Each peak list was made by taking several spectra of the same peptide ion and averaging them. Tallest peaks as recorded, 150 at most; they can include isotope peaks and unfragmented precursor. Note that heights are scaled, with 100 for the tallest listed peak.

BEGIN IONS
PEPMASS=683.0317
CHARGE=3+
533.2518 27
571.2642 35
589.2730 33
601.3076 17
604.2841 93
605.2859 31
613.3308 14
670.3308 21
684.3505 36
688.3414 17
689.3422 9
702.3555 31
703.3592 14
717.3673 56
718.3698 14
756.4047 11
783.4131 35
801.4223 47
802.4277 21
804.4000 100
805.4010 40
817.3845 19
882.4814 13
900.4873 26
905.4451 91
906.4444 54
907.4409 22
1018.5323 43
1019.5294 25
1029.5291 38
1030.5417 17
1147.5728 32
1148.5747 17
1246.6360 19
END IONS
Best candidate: VISSVDTVVELTSLAEEQK
Confidence: confident
Molecular formula: C88H151N21O34; Matched intensity: 82%; Cleavages seen: 10 of 18
Explained peaks: 533.2518 = y4, 601.3076 = b6, 604.2841 = y5, 605.2859 = y5 iso1, 702.3555 = b7, 703.3592 = b7 iso1, 717.3673 = y6, 718.3698 = y6 iso1, 783.4131 = b8-H2O, 801.4223 = b8, 802.4277 = b8 iso1, 804.4000 = y7, 805.4010 = y7 iso1, 882.4814 = b9-H2O, 900.4873 = b9, 905.4451 = y8, 906.4444 = y8 iso1, 907.4409 = y8 iso2, 1018.5323 = y9, 1019.5294 = y9 iso1, 1029.5291 = b10, 1030.5417 = b10 iso1, 1147.5728 = y10, 1148.5747 = y10 iso1, 1246.6360 = y11

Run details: Taxon: Zea mays. Which fragmentation method? CID.